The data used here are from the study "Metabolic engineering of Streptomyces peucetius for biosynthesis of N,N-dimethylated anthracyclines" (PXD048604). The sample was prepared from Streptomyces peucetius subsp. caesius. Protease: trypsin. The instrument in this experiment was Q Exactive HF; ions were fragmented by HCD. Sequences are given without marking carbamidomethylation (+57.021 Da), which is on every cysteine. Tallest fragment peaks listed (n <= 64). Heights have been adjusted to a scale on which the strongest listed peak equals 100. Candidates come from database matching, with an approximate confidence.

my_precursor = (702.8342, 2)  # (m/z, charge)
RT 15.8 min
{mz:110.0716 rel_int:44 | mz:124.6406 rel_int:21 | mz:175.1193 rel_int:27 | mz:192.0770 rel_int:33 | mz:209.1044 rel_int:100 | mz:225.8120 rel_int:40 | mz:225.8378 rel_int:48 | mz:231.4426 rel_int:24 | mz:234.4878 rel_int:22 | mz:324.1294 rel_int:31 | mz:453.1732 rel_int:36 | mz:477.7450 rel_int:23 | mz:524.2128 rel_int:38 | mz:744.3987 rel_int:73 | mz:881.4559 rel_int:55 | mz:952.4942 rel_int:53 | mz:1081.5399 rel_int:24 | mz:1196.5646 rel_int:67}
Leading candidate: AHDEAHQAAAVER
Conf.: 99%
Not ruled out: none found
Monoisotopic mass: 1403.6542 Da
Matched intensity: 72%
Protein match: SDR family oxidoreductase (OGH68_05385, A0ABY6I1U5)
Residues: 71-83
Taxon: Streptomyces peucetius
Observed mass: 1403.654 Da
Stretches of unproven order: A1-H2, Q7-E12
What each peak is: 209.1044: b2; 744.3987: y7; 1196.5646: y11; 881.4559: y8; 952.4942: y9; 110.0716: imm H; 524.2128: b5; 453.1732: b4; 324.1294: b3; 175.1193: y1; 1081.5399: y10